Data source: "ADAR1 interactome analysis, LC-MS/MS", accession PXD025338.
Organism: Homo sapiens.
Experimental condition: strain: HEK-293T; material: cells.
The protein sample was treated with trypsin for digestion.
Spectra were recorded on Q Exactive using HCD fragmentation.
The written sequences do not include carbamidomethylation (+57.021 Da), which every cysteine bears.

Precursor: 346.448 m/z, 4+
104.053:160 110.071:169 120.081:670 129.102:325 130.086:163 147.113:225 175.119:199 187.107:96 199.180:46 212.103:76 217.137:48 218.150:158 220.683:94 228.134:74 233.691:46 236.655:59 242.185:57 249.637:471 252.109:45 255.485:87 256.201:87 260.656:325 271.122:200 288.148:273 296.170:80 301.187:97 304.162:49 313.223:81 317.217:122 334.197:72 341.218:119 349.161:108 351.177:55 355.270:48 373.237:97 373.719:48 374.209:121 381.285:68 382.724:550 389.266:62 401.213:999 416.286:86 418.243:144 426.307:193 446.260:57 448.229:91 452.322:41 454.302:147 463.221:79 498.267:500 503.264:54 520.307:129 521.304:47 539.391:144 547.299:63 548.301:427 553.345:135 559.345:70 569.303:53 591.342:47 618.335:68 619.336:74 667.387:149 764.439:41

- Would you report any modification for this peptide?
  No, none.

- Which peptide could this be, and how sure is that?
  #1 MRIFAPNHVVAK, probability 0.99

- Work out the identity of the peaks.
  147.113 y1, 218.150 y2, 317.217 y3, 416.286 y4, 553.345 y5, 667.387 y6, 334.197 y6²⁺, 764.439 y7, 382.724 y7²⁺, 255.485 y7³⁺, 418.243 y8²⁺, 288.148 b2, 548.301 b4, 619.336 b5, 129.102 y1-H2O, 130.086 y1-NH3, 374.209 y7-NH3²⁺, 271.122 b2-NH3, 373.237 a3, 520.307 a4, 591.342 a5, 212.103 PN internal, 252.109 NH internal, 349.161 PNH internal, 351.177 NHV internal, 448.229 PNHV internal, 547.299 PNHVV internal, 618.335 PNHVVA internal, 104.053 imm. M, 110.071 imm. H, 120.081 imm. F

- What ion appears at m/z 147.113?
  The ion at m/z 147.113 is y1, corresponding to the last residue (K), charge 1+.